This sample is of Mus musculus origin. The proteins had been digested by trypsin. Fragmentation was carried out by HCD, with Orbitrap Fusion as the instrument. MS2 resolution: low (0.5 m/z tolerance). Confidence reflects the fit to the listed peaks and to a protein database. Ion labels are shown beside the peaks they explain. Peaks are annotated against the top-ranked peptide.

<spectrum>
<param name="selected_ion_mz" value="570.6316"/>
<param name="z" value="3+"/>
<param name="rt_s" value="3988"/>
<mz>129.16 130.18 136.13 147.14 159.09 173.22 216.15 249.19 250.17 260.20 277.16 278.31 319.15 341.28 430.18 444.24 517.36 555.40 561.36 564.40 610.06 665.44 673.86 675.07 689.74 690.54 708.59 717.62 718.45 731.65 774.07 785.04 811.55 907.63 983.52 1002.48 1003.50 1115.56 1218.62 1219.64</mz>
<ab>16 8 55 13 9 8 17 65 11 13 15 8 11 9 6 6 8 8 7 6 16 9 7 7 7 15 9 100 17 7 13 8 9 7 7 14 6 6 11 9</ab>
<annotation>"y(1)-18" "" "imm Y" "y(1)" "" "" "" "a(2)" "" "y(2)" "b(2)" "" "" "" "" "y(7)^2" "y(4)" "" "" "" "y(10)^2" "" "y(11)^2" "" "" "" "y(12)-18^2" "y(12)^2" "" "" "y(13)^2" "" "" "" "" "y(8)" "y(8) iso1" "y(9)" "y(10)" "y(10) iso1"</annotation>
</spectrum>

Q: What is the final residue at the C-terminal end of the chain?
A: Lysine, symbol K.

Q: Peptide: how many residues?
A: 14 amino acid residues.

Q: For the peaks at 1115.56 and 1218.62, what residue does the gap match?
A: Here the gap is 103.06, a match for cysteine (C) with its residue mass of 103.01.

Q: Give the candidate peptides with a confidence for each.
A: YISQCIDEIKQELK, probability 99%